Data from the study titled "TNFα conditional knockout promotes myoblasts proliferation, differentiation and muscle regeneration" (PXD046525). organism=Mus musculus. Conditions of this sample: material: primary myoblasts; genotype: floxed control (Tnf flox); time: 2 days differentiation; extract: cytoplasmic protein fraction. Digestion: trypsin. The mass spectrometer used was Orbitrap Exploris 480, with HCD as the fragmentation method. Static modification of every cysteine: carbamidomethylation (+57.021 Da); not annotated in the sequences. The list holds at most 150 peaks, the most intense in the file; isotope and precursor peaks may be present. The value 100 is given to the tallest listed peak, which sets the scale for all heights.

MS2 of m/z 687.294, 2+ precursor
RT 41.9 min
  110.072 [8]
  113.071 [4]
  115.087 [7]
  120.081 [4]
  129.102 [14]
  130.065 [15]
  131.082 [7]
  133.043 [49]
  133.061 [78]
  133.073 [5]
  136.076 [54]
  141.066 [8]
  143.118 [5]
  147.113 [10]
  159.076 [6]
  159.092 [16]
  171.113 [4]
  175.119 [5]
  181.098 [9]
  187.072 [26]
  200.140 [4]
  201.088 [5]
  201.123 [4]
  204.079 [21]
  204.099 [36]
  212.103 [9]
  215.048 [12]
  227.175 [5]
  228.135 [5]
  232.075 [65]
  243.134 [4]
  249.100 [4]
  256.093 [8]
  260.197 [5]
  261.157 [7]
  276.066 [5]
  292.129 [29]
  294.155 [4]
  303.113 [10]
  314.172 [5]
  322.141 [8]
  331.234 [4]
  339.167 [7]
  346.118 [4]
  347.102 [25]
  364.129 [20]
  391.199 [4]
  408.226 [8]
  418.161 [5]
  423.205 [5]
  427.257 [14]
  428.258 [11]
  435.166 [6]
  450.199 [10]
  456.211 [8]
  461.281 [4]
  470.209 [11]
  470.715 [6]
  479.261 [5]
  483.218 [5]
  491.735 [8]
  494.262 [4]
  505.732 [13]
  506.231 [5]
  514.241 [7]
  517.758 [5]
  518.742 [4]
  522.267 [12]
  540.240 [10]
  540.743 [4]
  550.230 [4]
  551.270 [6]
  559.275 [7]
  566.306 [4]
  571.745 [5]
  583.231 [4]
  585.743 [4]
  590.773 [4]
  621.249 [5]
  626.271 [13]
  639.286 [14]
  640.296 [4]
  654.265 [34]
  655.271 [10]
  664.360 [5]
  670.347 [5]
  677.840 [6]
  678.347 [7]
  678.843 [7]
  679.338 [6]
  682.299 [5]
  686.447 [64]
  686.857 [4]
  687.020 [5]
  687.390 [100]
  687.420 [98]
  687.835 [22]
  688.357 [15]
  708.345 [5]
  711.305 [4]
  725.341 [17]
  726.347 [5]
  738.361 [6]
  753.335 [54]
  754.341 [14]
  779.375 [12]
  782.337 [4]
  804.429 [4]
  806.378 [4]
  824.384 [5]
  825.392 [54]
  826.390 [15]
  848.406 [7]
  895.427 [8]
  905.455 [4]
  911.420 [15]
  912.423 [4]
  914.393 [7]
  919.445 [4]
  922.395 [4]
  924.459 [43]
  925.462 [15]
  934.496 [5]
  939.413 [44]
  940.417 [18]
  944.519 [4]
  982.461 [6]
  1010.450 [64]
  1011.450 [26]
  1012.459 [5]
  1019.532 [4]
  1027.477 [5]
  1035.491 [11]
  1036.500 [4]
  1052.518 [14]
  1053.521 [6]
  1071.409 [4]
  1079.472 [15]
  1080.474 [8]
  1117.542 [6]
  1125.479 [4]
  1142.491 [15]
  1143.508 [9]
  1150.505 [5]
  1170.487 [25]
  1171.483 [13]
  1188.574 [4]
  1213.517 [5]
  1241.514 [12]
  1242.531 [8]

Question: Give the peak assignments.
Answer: 133.061 y1 +N, 204.099 y2 +A, 364.129 y3 +C, 435.166 y4 +A, 621.249 y5 +W, 914.393 y8 +GHV, 1027.477 y9 +L, 514.241 y9^2+, 1142.491 y10 +D, 232.075 b2 +AC, 347.102 b3 +D, 654.265 b6 +LGH, 753.335 b7 +V, 939.413 b8 +W, 470.209 b8^2+, 1010.450 b9 +A, 505.732 b9^2+, 1170.487 b10 +C, 585.743 b10^2+, 1241.514 b11 +A, 187.072 y2-NH3, 346.118 y3-H2O, 1125.479 y10-NH3, 204.079 a2, 626.271 a6, 725.341 a7, 911.420 a8, 982.461 a9, 1213.517 a11, 143.118 internal-LG-CO, 171.113 internal-LG, 276.066 internal-CD, 294.155 internal-GHV, 303.113 internal-ACA, 110.072 imm. H, 133.043 imm. C(cam), 159.092 imm. W, 470.715 b8^2+ M+1, 506.231 b9^2+ M+1, 655.271 b6 M+1, 726.347 a7 M+1, 754.341 b7 M+1, 912.423 a8 M+1, 940.417 b8 M+1, 1011.450 b9 M+1, 1012.459 b9 M+2, 1171.483 b10 M+1

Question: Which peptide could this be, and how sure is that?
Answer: ACDLGHVWACAN
Confidence in the match: 0.99
Other possibilities: -

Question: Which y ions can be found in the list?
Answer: y1, y2, y3, y4, y5, y8, y9 and y10.

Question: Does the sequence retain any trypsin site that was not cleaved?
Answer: None.